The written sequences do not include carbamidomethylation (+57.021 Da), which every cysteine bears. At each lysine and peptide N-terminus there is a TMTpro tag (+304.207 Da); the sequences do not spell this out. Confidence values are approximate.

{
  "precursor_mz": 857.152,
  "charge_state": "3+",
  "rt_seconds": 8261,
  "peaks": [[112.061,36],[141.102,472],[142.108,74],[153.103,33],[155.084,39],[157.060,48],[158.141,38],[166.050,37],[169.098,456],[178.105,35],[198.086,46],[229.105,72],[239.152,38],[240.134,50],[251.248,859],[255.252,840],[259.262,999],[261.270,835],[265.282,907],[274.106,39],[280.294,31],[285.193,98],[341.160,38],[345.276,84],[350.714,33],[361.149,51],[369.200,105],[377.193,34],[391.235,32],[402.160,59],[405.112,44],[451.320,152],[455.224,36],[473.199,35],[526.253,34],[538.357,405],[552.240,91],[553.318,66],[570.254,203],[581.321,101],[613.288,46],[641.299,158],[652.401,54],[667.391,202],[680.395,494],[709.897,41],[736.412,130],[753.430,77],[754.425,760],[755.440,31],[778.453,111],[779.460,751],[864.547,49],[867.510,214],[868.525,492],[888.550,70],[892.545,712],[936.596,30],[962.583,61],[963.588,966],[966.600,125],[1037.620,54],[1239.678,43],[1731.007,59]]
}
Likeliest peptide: EFVVIAPAAQSDAVLSESK
Chance of being right: 99%
Chemical formula: C103[13C]14H191N23[15N]4O36
Monoisotopic mass: 2568.4296 Da
Explained intensity: 41%
Backbone bonds with an ion: 12 of 18
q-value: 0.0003
Measured neutral mass: 2568.434 Da
Stretches of unproven order: E1-F2, P7-Q10, S11-D12, A13-V14
Fragment matches:
y1	451.320
y2	538.357
y3	667.391
y4	754.425
y5	867.510
y7	1037.620
y9	1239.678
b2	581.321
b3	680.395
b4	779.460
b5	892.545
b6	963.588
y4-H2O	736.412
y4-NH3^2	369.200
a3	652.401
a5	864.547
APA internal	240.134
AQSD internal	402.160
PAAQS internal	455.224
PAAQSD internal	570.254

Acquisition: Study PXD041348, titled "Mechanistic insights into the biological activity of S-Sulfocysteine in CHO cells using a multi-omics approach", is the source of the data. The sample derives from Cricetulus griseus. Sample details: run type: fraction series; strain: CHO-K1 GS; material: cells; extract: tryptic peptides, high pH reversed-phase fraction; fraction: fraction 2. Enzyme used for proteolysis: trypsin. Source instrument: timsTOF Pro.